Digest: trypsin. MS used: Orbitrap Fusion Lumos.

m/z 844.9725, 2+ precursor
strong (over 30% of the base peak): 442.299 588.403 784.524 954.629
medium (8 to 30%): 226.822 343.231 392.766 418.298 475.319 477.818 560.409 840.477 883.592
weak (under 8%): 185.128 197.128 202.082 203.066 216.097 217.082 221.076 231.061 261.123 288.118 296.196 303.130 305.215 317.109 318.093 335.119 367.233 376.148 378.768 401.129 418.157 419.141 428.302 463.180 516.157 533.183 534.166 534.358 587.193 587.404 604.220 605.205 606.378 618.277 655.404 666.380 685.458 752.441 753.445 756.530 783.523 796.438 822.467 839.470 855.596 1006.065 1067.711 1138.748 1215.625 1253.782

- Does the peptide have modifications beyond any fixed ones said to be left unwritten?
  Yes, the peptide has a TMTpro tag on the N-terminus.

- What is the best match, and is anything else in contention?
  [TMTpro]-LGIPVVAIADTNSD (high, 99%)

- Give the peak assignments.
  [(588.403, "b3"), (784.524, "b5"), (954.629, "b7"), (475.319, "b2"), (883.592, "b6"), (560.409, "a3"), (418.298, "b1"), (1067.711, "b8"), (367.233, "internal GIPV"), (318.093, "y3-NH3"), (296.196, "internal PVV"), (418.157, "y4-H2O"), (335.119, "y3"), (197.128, "internal PV"), (756.530, "a5"), (305.215, "intact tag"), (185.128, "internal AI"), (605.205, "y6-NH3"), (419.141, "y4-NH3"), (317.109, "y3-H2O"), (216.097, "internal TN"), (217.082, "internal DT"), (303.130, "internal TNS"), (534.166, "y5-NH3"), (288.118, "internal ADT"), (1253.782, "b10"), (202.082, "internal NS"), (855.596, "a6"), (604.220, "y6-H2O"), (685.458, "b4"), (533.183, "y5-H2O"), (221.076, "y2"), (1138.748, "b9"), (203.066, "y2-H2O")]

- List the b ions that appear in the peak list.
  b1, b2, b3, b4, b5, b6, b7, b8, b9 and b10.

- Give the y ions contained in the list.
  y2 and y3.

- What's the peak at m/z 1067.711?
  The identity of the m/z 1067.711 peak is b8: the first 8 residues (LGIPVVAI), charge 1+.